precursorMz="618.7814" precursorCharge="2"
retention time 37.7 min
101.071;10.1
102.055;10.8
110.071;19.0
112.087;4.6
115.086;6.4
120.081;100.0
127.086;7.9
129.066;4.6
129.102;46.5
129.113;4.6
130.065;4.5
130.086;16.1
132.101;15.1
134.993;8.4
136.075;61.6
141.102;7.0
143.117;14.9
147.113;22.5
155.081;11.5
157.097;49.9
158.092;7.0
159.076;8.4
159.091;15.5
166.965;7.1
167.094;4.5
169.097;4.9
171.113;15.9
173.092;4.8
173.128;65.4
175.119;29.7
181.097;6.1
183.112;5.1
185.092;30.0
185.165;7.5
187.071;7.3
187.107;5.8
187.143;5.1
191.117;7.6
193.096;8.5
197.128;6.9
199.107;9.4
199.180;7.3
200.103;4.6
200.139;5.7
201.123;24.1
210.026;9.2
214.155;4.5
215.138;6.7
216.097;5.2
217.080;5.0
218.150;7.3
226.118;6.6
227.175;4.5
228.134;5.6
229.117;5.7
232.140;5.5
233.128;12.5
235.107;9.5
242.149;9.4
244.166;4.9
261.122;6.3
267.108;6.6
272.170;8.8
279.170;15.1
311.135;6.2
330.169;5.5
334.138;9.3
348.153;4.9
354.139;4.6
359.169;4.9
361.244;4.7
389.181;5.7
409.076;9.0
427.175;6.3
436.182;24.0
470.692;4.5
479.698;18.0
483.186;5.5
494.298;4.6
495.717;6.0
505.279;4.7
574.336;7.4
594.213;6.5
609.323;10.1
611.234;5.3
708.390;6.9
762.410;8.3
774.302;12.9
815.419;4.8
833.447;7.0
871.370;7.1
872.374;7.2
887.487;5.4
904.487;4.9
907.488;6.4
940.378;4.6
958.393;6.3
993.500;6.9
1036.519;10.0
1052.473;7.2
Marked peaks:
| m/z | ion |
|---|---|
| 132.101 | y1+ |
| 279.170 | y2+ |
| 1052.473 | y8+ |
| 185.092 | b2+ |
| 348.153 | b3+ |
| 958.393 | b8+ |
| 479.698 | b8++ |
| 872.374 | y7-NH3+ |
| 940.378 | b8-H2O+ |
| 470.692 | b8-H2O++ |
| 157.097 | a2+ |
| 354.139 | int(HTD) |
| 389.181 | int(PYQ) |
| 483.186 | int(EHTD) |
| 101.071 | Q immonium |
| 102.055 | E immonium |
| 110.071 | H immonium |
| 120.081 | F immonium |
| 136.075 | Y immonium |
Proposed sequence: SPYQEHTDFL
Chance of being right: 30%

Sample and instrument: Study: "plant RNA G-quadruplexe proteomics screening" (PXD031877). Source species: Arabidopsis thaliana. Biotin-RNA bound to streptavidin beads, pull-down from 7-day-old seedling lysate, elution by boiling in SDS loading buffer, SDS-PAGE, LC-MS/MS (Q Exactive HF-X), spectral counting. Conditions of this sample: material: 7-day-old seedling lysate. Protein cleavage by trypsin. Note that the instrument was Q Exactive HF-X.